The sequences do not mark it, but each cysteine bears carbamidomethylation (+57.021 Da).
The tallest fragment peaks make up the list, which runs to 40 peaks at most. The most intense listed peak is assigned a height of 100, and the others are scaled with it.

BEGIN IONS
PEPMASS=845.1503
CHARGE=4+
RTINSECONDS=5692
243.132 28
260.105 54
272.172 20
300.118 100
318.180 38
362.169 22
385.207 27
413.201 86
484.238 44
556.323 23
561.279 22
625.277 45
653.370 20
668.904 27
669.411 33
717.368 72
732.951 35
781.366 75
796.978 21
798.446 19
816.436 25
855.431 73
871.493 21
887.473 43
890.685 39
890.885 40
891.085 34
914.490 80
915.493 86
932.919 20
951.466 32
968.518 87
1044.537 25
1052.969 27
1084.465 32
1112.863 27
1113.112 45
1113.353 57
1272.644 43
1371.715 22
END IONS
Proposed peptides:
  (+42.01)-AADLAGKWILESSENFDDYMKAVGVGM(+15.99)VM(+15.99)R (90%)
Modified residues: acetylation on the N-terminus, oxidation on M27 and oxidation on M29
Molecular formula: C147H229N37O48S3
Calculated mass: 3376.5778 Da
Mass error: -1.7 ppm
Matched intensity: 47%
Backbone bonds with an ion: 10 of 29
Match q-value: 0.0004
Neutral mass: 3376.572 Da
Stretches of unproven order: A1-D3, G6-W8, L10-E11, S12-E14, N15-K21, A22-V23, G24-V25, G26-R30
Peak annotations: b3 = 300.118; b9 = 968.518; b4 = 413.201; y7 = 781.366; b8 = 855.431; y7-64 = 717.368; y5 = 625.277; b5 = 484.238; y9-64 = 887.473; y9 = 951.466; y19^2 = 1084.465; a4 = 385.207; y8-64 = 816.436; y5-64 = 561.279; y16^2 = 932.919

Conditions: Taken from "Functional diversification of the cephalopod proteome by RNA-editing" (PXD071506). The study covers Homo sapiens and Doryteuthis pealeii. The proteins had been digested by trypsin. Precursors were fragmented using HCD; instrument: Orbitrap Exploris 480.